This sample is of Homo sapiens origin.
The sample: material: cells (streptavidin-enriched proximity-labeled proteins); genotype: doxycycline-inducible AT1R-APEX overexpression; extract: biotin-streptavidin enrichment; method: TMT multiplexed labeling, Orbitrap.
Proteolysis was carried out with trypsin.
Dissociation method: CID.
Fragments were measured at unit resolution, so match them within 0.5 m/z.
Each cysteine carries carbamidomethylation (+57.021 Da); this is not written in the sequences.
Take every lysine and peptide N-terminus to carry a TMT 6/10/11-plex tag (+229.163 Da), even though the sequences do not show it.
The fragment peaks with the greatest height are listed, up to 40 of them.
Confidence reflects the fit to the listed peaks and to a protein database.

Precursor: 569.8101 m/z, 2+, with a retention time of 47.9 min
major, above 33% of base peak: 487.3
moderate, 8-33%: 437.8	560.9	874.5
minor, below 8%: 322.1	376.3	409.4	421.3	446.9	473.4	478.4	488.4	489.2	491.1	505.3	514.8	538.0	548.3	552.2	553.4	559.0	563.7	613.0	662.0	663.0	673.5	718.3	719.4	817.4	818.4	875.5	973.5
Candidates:
#1 CGTGIVGVF | 0.99
Modified residues: only the fixed ones
Chemical formula: C48[13C]4H84N11[15N]O14S
Calculated mass: 1137.6055 Da
Bond coverage: 4 of 8
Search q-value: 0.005
Protein's organism: Homo sapiens
Measured neutral mass: 1137.606 Da
Stretches of unproven order: C1-T3, G4-I5, V8-F9
Peak annotations: 322.1 y3 | 421.3 y4 | 548.3 b3 | 560.9 precursor-H2O²⁺ | 718.3 b5 | 719.4 b5 13C | 817.4 b6 | 818.4 b6 13C | 874.5 b7 | 875.5 b7 13C